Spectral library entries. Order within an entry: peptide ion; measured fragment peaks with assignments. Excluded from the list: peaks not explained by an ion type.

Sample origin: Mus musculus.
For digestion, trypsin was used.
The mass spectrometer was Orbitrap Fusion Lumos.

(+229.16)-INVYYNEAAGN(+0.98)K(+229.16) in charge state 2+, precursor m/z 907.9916
136.0760 ... 8 "Y immonium"
186.1240 ... 3 "int. NV-CO"
214.1190 ... 4 "int. NV"
230.1706 ... 100 "cleaved tag"
244.0933 ... 3 "int. NE"
278.1140 ... 2 "int. YN"
315.1305 ... 2 "int. NEA"
315.2600 ... 23 "a1"
343.2549 ... 21 "b1"
376.2764 ... 66 "y1"
377.1827 ... 4 "int. NVY"
407.1568 ... 1 "int. YNE"
429.3028 ... 7 "a2"
441.1772 ... 1 "int. YYN"
457.2979 ... 49 "b2"
474.2765 ... 2 "y2-NH3"
491.3036 ... 10 "y2"
528.3715 ... 24 "a3"
548.3250 ... 11 "y3"
556.3665 ... 22 "b3"
619.3622 ... 9 "y4"
690.3994 ... 7 "y5"
691.4353 ... 6 "a4"
719.4299 ... 18 "b4"
819.4413 ... 2 "y6"
854.4979 ... 3 "a5"
882.4929 ... 5 "b5"
933.4853 ... 4 "y7"
979.5147 ... 1 "b6-NH3"
996.5356 ... 5 "b6"
1096.5480 ... 3 "y8"
1125.5789 ... 5 "b7"
1196.6150 ... 2 "b8"
1197.6163 ... 3 "b8 M+1"
1259.6116 ... 2 "y9"
1260.6167 ... 2 "y9 M+1"
1267.6545 ... 2 "b9"
How sure: very high, 99%